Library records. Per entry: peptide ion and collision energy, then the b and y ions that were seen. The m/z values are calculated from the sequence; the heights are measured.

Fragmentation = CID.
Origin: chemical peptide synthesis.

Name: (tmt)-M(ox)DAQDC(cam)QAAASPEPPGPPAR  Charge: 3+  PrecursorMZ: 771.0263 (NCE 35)
297.672=20 (y6++),
343.209=10 (y3),
410.719=10 (y8++),
440.262=50 (y4),
459.246=70 (y9++),
492.233=30 (b2),
497.283=30 (y5),
502.762=70 (y10++),
538.280=40 (y11++),
563.270=40 (b3),
594.336=40 (y6),
609.317=40 (y13++),
673.347=20 (y14++),
691.328=300 (b4),
753.362=210 (y15++),
806.355=60 (b5),
810.875=60 (y16++),
820.431=40 (y8),
874.905=10 (y17++),
917.484=999 (y9),
966.386=30 (b6),
967.937=20 (y19++),
1004.516=240 (y10),
1075.553=80 (y11),
1094.444=40 (b7),
1146.590=30 (y12),
1165.482=40 (b8),
1217.627=10 (y13),
1236.519=40 (b9),
1307.556=50 (b10),
1394.588=60 (b11),
1620.683=30 (b13)

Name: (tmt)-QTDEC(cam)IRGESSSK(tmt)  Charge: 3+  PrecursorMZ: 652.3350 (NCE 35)
358.229=100 (b1),
376.276=60 (y1),
459.276=30 (b2),
463.308=70 (y2),
490.272=30 (y7++),
546.814=50 (y8++),
550.340=90 (y3),
566.785=200 (b7++),
574.303=799 (b3),
595.295=20 (b8++),
626.829=220 (y9++),
637.372=470 (y4),
659.817=60 (b9++),
691.351=999 (y10++),
703.346=170 (b4),
746.849=10 (b11++),
748.864=80 (y11++),
766.414=40 (y5),
790.365=60 (b12++),
799.388=400 (y12++),
823.436=240 (y6),
863.377=300 (b5),
976.461=60 (b6)

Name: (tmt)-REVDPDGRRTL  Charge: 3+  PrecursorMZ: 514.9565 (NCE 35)
195.129=10 (y3++),
301.690=370 (y5++),
365.208=160 (b4++),
407.730=999 (y7++),
471.248=40 (b6++),
729.409=519 (b4),
814.453=20 (y7),
941.489=50 (b6)

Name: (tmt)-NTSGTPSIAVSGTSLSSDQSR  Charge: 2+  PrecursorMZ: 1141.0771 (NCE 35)
344.213=65 (b1),
390.210=311 (y3),
445.261=115 (b2),
505.237=33 (y4),
532.293=131 (b3),
562.763=16 (y11++),
589.314=180 (b4),
592.269=33 (y5),
679.301=147 (y6),
690.362=573 (b5),
787.415=33 (b6),
792.385=82 (y7),
796.400=33 (y16++),
846.924=16 (y17++),
874.447=197 (b7),
875.434=49 (y18++),
879.417=197 (y8),
969.474=115 (y20++),
980.464=65 (y9),
987.531=262 (b8),
1037.486=213 (y10),
1058.568=360 (b9),
1124.518=475 (y11),
1157.636=213 (b10),
1223.586=197 (y12),
1244.668=115 (b11),
1294.623=459 (y13),
1301.690=49 (b12),
1402.738=98 (b13),
1407.707=98 (y14),
1489.770=49 (b14),
1494.740=49 (y15),
1591.792=999 (y16),
1602.854=65 (b15),
1689.886=33 (b16),
1692.840=98 (y17),
1749.861=98 (y18),
1776.918=65 (b17),
1836.893=131 (y19),
1891.945=442 (b18),
1937.941=98 (y20)

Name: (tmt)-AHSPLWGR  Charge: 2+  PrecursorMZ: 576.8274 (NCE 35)
175.119=110 (y1),
232.140=70 (y2),
266.156=10 (y4++),
301.207=579 (b1),
311.679=60 (b4++),
314.682=10 (y5++),
358.198=80 (y6++),
368.221=420 (b5++),
418.220=200 (y3),
426.727=170 (y7++),
438.266=609 (b2),
461.261=300 (b6++),
489.772=629 (b7++),
525.298=629 (b3),
531.304=110 (y4),
622.351=90 (b4),
628.357=589 (y5),
715.389=759 (y6),
735.435=569 (b5),
852.448=999 (y7),
921.514=190 (b6),
978.536=340 (b7)

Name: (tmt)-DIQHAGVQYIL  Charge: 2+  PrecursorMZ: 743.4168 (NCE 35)
426.232=20 (b6++),
475.766=50 (b7++),
539.796=240 (b8++),
586.340=30 (b3),
621.327=649 (b9++),
677.869=999 (b10++),
723.399=40 (b4),
794.436=40 (b5),
851.457=10 (b6),
900.494=10 (y8),
950.526=70 (b7),
1028.552=10 (y9),
1078.584=10 (b8)

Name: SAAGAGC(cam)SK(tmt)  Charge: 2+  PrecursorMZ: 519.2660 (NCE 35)
159.076=30 (b2),
230.114=50 (b3),
287.135=40 (b4),
340.684=110 (y4++),
358.172=320 (b5),
376.276=480 (y1),
404.713=350 (y6++),
415.194=160 (b6),
440.231=989 (y7++),
463.308=529 (y2),
475.750=150 (y8++),
575.224=140 (b7),
623.338=290 (y3),
662.256=150 (b8),
680.360=999 (y4),
751.397=130 (y5),
808.418=90 (y6),
879.456=30 (y7)

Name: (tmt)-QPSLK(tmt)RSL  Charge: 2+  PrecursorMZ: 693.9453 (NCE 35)
358.229=490 (b1),
375.235=20 (y3),
455.282=10 (b2),
506.831=40 (b5++),
515.335=310 (y7++),
542.314=20 (b3),
584.882=270 (b6++),
628.398=260 (b7++),
655.398=40 (b4),
732.493=30 (y4),
845.577=20 (y5),
932.609=30 (y6),
1012.656=170 (b5),
1029.662=999 (y7)

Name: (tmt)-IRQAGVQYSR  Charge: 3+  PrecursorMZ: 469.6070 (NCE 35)
175.119=322 (y1),
213.111=16 (y3++),
250.181=322 (b2++),
262.151=81 (y2),
277.140=113 (y4++),
314.211=113 (b3++),
326.674=97 (y5++),
343.254=113 (b1),
349.729=81 (b4++),
355.185=48 (y6++),
378.240=145 (b5++),
390.704=48 (y7++),
425.214=354 (y3),
427.774=177 (b6++),
454.733=500 (y8++),
491.803=999 (b7++),
499.355=113 (b2),
532.783=81 (y9++),
553.273=564 (y4),
573.335=338 (b8++),
616.851=758 (b9++),
627.414=193 (b3),
652.341=129 (y5),
709.363=258 (y6),
755.473=32 (b5),
780.400=145 (y7),
854.541=32 (b6),
908.458=97 (y8),
982.600=32 (b7)

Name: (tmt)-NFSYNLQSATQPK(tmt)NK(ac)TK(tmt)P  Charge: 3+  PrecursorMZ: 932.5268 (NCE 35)
344.213=177 (b1),
429.766=16 (y5++),
473.328=113 (y2),
491.282=129 (b2),
574.376=113 (y3),
578.314=209 (b3),
608.395=97 (y6++),
656.921=999 (y7++),
720.951=145 (y8++),
741.377=193 (b4),
744.482=193 (y4),
771.474=322 (y9++),
806.993=145 (y10++),
850.509=306 (y11++),
855.420=500 (b5),
858.525=370 (y5),
914.538=258 (y12++),
968.504=354 (b6),
969.528=403 (b13++),
971.080=226 (y13++),
1026.549=209 (b14++),
1028.102=129 (y14++),
1096.562=338 (b7),
1109.633=129 (y15++),
1111.602=226 (b15++),
1153.149=242 (y16++),
1162.126=242 (b16++),
1183.594=129 (b8),
1215.782=64 (y6),
1226.684=226 (y17++),
1254.632=209 (b9),
1312.835=709 (y7),
1340.755=16 (b17++),
1355.679=113 (b10),
1440.894=48 (y8),
1483.738=193 (b11),
1541.942=32 (y9)